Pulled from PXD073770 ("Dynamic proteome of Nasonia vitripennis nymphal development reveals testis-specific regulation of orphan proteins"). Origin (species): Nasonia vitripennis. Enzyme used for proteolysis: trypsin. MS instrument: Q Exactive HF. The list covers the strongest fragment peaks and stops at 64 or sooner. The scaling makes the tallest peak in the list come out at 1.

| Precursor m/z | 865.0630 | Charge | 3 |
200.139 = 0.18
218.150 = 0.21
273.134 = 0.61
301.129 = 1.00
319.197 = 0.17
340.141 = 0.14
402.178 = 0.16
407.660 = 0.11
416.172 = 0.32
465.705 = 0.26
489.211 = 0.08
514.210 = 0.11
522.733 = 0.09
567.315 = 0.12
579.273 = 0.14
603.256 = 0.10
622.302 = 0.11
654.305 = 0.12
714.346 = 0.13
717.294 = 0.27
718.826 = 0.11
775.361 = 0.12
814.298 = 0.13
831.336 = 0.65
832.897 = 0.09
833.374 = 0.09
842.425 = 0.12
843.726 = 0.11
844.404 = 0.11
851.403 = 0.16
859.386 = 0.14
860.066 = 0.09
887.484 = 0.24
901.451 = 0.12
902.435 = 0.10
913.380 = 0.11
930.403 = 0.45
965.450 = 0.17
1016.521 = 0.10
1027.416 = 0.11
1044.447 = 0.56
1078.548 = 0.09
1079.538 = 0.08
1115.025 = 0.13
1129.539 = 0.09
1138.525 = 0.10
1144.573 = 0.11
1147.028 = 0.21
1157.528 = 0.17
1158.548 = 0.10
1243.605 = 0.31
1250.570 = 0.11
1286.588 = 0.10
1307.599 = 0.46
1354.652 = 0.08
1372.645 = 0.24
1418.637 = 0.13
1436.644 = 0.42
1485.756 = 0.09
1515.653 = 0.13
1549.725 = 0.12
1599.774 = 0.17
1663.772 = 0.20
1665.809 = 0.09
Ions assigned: y2 +AK = 218.150, y3 +T = 319.197, y5 +TF = 567.315, y6 +M[Oxidation] = 714.346, y7 +H = 851.403, y8 +N = 965.450, y11 +GDI = 1250.570, y12 +G = 1307.599, y12++ = 654.305, y13 +E = 1436.644, y13++ = 718.826, y14 +I = 1549.725, y14++ = 775.361, y15 +N = 1663.772, y21++ = 1147.028, b2 +HY = 301.129, b3 +T = 402.178, b4 +S = 489.211, b5 +N = 603.256, b6 +N = 717.294, b7 +N = 831.336, b7++ = 416.172, b8 +V = 930.403, b8++ = 465.705, b9 +N = 1044.447, b9++ = 522.733, b10 +I = 1157.528, b10++ = 579.273, b11 +E = 1286.588, b14 +GGD = 1515.653, y2-H2O = 200.139, y8-CH4SO = 901.451, y12-CH4SO = 1243.605, y12-CH4SO++ = 622.302, y13-CH4SO = 1372.645, y13-H2O = 1418.637, y15-CH4SO = 1599.774, y21-CH4SO++ = 1115.025, y21-NH3++ = 1138.525, b7-NH3++ = 407.660, b8-NH3 = 913.380, b9-NH3 = 1027.416, b9-NH3++ = 514.210, a2 = 273.134, a10 = 1129.539, precursor-CH4SO+++ = 843.726, precursor-NH3+++ = 859.386
Rank 1: HYTSNNNVNIEGGDINHM[Oxidation]TFTAK (99%)
Modified residues: oxidation on M18 | Monoisotopic mass: 2592.1663 Da | Error: +0.3 ppm | Intensity explained: 85% | Bond coverage: 18 of 22 | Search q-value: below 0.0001 | Protein: Apolipophorins (100120378, A0A7M7G5E8) | Position in protein: 3133-3155 | Precursor neutral mass: 2592.167 Da | Order not fixed by the main ion series: H1-Y2, G13-D14, T19-F20, A22-K23